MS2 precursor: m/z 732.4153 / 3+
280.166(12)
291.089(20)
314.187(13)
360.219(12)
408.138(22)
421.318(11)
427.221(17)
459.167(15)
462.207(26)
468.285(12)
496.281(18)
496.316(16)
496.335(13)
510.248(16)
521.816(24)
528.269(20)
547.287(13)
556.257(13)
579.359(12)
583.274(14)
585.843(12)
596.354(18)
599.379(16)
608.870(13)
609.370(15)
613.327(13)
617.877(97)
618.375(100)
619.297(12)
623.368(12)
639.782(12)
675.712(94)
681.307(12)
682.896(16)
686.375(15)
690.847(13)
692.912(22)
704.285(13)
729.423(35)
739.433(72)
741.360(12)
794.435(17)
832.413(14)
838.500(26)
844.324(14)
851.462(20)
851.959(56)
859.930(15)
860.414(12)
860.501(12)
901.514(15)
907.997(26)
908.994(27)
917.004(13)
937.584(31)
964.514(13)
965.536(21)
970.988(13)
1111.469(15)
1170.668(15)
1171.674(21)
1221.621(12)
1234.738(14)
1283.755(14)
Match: IGPILDN(+0.98)STLQSEVKPILEK - fairly confident, 85%
Modified residues: deamidation on N7
Precursor mass error: +6.6 ppm
Bond coverage: 10 of 19
Taxon: Homo sapiens
Precursor neutral mass: 2194.224 Da
Annotation:
675.712 y18 3+
937.584 y8-H2O
907.997 y16 2+
521.816 y9 2+
692.912 y12 2+
1171.674 y10 13C
851.462 y15 2+
599.379 y5
1170.668 y10
609.370 b6
1283.755 y11
964.514 y17 2+
585.843 y10 2+

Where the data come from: Species: Homo sapiens. Digestion enzyme: trypsin. Mass spectrometer: timsTOF Pro.